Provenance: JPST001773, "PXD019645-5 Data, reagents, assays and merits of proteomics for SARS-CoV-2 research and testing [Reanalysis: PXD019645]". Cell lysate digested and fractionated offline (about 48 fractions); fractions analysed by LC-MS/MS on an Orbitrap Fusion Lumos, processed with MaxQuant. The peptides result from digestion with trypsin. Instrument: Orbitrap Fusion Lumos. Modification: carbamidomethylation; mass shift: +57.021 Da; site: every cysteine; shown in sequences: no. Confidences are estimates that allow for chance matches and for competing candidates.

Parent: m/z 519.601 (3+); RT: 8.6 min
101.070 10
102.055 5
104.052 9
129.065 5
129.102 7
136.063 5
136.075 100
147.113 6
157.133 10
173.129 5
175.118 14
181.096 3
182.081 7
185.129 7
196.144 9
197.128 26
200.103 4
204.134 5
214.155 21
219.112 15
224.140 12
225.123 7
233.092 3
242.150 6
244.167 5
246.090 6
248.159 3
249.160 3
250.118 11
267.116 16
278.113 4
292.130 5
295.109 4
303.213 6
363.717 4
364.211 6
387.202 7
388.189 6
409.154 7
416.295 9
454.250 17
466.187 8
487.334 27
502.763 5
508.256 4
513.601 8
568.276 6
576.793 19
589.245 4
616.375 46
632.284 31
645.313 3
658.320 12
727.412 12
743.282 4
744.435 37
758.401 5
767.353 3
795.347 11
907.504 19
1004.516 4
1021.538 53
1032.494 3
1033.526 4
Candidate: QLYMNYQEALKR [0.99]
Backbone bonds with an ion: 10 of 11
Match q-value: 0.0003
Order taken from the database: Q1-L2
Interpreted peaks: {"136.075": "imm(Y)", "1021.538": "y8+", "616.375": "y5+", "744.435": "y6+", "632.284": "b5-H2O+", "487.334": "y4+", "214.155": "a2+", "907.504": "y7+", "576.793": "y9++", "454.250": "y7++", "267.116": "internal-YM-CO", "175.118": "y1+", "658.320": "y10++", "727.412": "y6-NH3+", "224.140": "b2-H2O+", "795.347": "b6-H2O+", "250.118": "internal-NY-CO", "157.133": "internal-AL-CO", "101.070": "a1+", "104.052": "imm(M)", "416.295": "y3+", "513.601": "prec-H2O+++", "409.154": "internal-YMN", "387.202": "b3-H2O+", "185.129": "internal-AL", "225.123": "b2-NH3+", "364.211": "y6-NH3++", "303.213": "y2+", "246.090": "internal-MN", "388.189": "b3-NH3+", "242.150": "b2+", "568.276": "y9-NH3++", "292.130": "internal-YQ", "502.763": "y8-NH3++", "244.167": "y4++", "102.055": "imm(E)", "1004.516": "y8-NH3+", "363.717": "y6-H2O++", "278.113": "internal-NY", "295.109": "internal-YM"}